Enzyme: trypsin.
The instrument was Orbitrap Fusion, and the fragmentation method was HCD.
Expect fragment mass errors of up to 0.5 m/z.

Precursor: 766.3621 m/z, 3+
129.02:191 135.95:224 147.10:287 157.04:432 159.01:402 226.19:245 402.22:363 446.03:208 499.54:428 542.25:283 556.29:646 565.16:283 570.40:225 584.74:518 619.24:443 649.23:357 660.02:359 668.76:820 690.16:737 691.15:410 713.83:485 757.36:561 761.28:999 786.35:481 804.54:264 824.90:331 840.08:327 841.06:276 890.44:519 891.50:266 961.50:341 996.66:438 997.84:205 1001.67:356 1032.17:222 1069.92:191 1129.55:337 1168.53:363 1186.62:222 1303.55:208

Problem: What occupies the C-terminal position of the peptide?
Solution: It is arginine (R).

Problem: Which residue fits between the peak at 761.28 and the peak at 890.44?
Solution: The gap equals 129.16 and corresponds to glutamate (E), which has a residue mass of 129.04.

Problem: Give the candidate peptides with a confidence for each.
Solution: ASHSEHHPDLGPAAEAAASQASR
P(correct): 0.99
Lower-ranked matches: none

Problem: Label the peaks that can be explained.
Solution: 157.04 y1-H2O | 159.01 b2 | 446.03 y9++ or b13+++ | 499.54 b9++ | 556.29 b10++ or y12-H2O++ | 565.16 y12++ | 584.74 b11++ | 619.24 y6 | 649.23 b6 | 660.02 b13-H2O++ | 668.76 b13++ | 690.16 y7 | 691.15 y7 M+1 | 713.83 y21+++ | 761.28 y8 | 786.35 b7 | 804.54 b16++ | 824.90 y17++ | 840.08 b17++ | 890.44 y9 | 891.50 y9 M+1 | 961.50 y10 | 1001.67 y20++ | 1069.92 y21++ | 1129.55 y12 | 1168.53 b11 | 1186.62 y13

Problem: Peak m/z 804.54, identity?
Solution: That peak, m/z 804.54, is b16++: the first 16 residues (ASHSEHHPDLGPAAEA), charge 2+.

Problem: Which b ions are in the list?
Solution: b2, b6, b7, b9, b11, b13, b16 and b17.

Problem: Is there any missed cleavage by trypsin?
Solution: Zero missed sites.